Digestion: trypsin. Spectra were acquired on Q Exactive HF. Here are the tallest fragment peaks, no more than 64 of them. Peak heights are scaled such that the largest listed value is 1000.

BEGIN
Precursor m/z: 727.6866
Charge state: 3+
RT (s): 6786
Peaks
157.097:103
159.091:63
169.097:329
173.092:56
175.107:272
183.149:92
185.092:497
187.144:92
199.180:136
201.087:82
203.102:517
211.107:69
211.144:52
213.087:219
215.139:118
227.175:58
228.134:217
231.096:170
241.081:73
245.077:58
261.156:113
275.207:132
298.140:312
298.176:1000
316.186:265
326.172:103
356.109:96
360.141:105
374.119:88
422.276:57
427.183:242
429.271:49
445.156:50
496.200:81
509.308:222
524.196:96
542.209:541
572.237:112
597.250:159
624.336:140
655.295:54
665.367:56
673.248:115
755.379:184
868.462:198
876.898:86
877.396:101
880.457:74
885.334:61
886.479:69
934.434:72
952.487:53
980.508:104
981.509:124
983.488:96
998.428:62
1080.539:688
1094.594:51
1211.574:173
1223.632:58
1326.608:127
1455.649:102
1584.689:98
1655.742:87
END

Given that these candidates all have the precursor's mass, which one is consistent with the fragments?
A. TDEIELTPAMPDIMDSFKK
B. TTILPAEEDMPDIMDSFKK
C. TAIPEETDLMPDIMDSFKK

Option B. Matched b and y ions: 9 for A, 17 for B and 10 for C.

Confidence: almost certain, 99%
Matched peaks: 298.176 = b3-H2O, 1080.539 = y9, 542.209 = int PAEED, 203.102 = b2, 185.092 = b2-H2O, 169.097 = int PA, 298.140 = int PAE, 175.107 = a2, 316.186 = b3, 427.183 = int PAEE, 509.308 = y4, 213.087 = int PD, 868.462 = y7, 755.379 = y6, 1211.574 = y10, 624.336 = y5, 199.180 = int IL-CO, 275.207 = y2, 1326.608 = y11, 215.139 = int TI, 673.248 = int PAEEDM, 572.237 = int PDIMD, 326.172 = int PDI, 1455.649 = y12, 877.396 = y15++ iso1, 1584.689 = y13, 983.488 = y8, 356.109 = int EED-H2O, 183.149 = int LP-CO, 187.144 = int TI-CO, 374.119 = int EED, 1655.742 = y14, 876.898 = y15++, 201.087 = int AE, 227.175 = int IL, 245.077 = int ED, 422.276 = y3, 173.092 = int AE-CO, 655.295 = y11-NH3++, 211.144 = int LP, 445.156 = int AEED, 429.271 = b4